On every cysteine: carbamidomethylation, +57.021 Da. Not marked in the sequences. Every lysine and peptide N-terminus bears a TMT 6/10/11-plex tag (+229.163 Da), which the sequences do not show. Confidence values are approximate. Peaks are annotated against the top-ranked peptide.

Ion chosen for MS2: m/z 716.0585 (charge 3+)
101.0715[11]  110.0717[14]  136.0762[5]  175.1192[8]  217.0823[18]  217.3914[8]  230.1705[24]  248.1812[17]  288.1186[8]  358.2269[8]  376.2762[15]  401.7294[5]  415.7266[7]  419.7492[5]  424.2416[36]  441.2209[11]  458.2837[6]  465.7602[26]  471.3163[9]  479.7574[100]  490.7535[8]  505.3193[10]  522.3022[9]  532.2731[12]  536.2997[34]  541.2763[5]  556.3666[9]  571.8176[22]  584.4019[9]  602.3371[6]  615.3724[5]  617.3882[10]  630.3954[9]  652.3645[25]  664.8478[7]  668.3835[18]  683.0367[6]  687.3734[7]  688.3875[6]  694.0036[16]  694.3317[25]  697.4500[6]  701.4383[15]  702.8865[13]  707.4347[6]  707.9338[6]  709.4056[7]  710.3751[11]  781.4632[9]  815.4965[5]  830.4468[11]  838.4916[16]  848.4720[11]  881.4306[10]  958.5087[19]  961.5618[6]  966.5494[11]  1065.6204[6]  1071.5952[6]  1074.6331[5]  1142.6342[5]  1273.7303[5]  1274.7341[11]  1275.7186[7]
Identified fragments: 101.0715 immonium Q; 110.0717 immonium H; 175.1192 y1; 230.1705 whole tag; 419.7492 y8^2+; 441.2209 b6^2+; 490.7535 b7^2+; 532.2731 b8-18^2+; 541.2763 b8^2+; 630.3954 y6; 701.4383 y7; 710.3751 b4; 838.4916 y8; 881.4306 b6; 966.5494 y9; 1065.6204 y10
Leading candidate: HVEDGNVTVQHAALSALR (0.99)
Molecular formula: C89[13C]4H153N28[15N]O29 | Theoretical neutral mass: 2145.1494 Da | Precursor mass error: +2.0 ppm | Matched intensity: 22% | Backbone bonds with an ion: 9 of 17 | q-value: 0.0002 | Source protein: Rap1 GTPase-GDP dissociation stimulator 1 (Rap1gds1, A0A0G2K1D2) | Location: 369-386 | Organism: Rattus norvegicus | Precursor neutral mass: 2145.154 Da
Probable co-eluting peptide: QLLGSSPSGK/2 at m/z 716.43, with 376.2762 y1; 471.3163 b2; 584.4019 b3; 617.3882 y4; 848.4720 y7; 1074.6331 y9

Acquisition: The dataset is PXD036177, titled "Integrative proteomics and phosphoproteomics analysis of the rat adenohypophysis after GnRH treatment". Sample: Rattus norvegicus. The sample: material: adenohypophysis; multiplexed conditions: negative control and GnRH (gonadorelin) treated. Cleavage enzyme: trypsin. Peptides were fragmented with HCD and the spectra were recorded on Q Exactive HF.